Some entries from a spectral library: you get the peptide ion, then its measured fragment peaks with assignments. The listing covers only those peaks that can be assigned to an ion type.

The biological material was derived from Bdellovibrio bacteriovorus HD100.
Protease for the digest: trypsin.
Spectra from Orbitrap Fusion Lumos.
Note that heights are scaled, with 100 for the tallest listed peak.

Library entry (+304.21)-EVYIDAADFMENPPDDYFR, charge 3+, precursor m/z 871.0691
696.388 (100.0%) = b3
909.410 (88.6%) = y7
809.471 (42.2%) = b4
924.492 (41.2%) = b5
533.324 (36.5%) = b2
1023.449 (33.3%) = y8
600.276 (25.6%) = y4
485.250 (23.1%) = y3
455.207 (22.4%) = y7++
434.255 (21.1%) = b1
120.081 (17.1%) = immonium F
373.134 (15.3%) = internal DAAD
812.357 (14.8%) = y6
995.539 (11.6%) = b6
229.117 (11.5%) = internal ID
258.108 (10.2%) = internal DAA
Reliability: confident, 99%

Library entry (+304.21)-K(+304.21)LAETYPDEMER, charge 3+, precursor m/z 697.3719
564.243 (100.0%) = y4
776.323 (43.0%) = y6
576.370 (40.1%) = b5++
763.938 (37.3%) = b8++
657.899 (35.4%) = b6++
1353.596 (34.1%) = y11
525.843 (32.9%) = b4++
1240.510 (29.3%) = y10
1040.432 (27.4%) = y8
369.262 (24.5%) = b1++
305.215 (24.0%) = tag ion
1169.471 (23.2%) = y9
828.457 (23.0%) = b9++
691.367 (19.7%) = precursor-H2O+++
435.200 (18.8%) = y3
287.134 (12.4%) = y2-NH3
759.294 (12.2%) = y6-NH3
Reliability: confident, 99%

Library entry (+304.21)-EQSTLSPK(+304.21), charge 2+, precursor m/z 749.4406
548.371 (100.0%) = y2
950.508 (52.8%) = b6
635.403 (46.4%) = y3
863.477 (43.0%) = b5
434.256 (29.2%) = b1
649.348 (15.9%) = b3
451.318 (14.9%) = y1
562.314 (14.4%) = b2
305.213 (11.2%) = tag ion
936.568 (11.1%) = y6
1064.625 (10.4%) = y7
845.466 (10.1%) = b5-H2O
732.383 (9.9%) = b4-H2O
932.497 (9.8%) = b6-H2O
835.480 (9.4%) = a5
740.434 (9.0%) = precursor-H2O++
406.261 (8.6%) = a1
922.515 (6.8%) = a6
849.536 (5.6%) = y5
617.394 (2.8%) = y3-H2O
Reliability: confident, 99%

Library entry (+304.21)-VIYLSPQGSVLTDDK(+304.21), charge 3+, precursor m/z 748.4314
880.544 (100.0%) = b5
782.422 (56.1%) = y4
680.432 (45.2%) = b3
681.370 (42.3%) = y3
451.318 (42.1%) = y1
793.517 (41.5%) = b4
895.502 (40.0%) = y5
404.282 (38.4%) = b1
517.366 (32.1%) = b2
226.118 (32.1%) = internal PQ
566.347 (31.5%) = y2
663.360 (27.8%) = y3-H2O
283.139 (20.5%) = internal PQG
862.535 (18.7%) = b5-H2O
305.214 (18.3%) = tag ion
370.171 (15.8%) = internal SPQG
376.289 (11.5%) = a1
Reliability: confident, 99%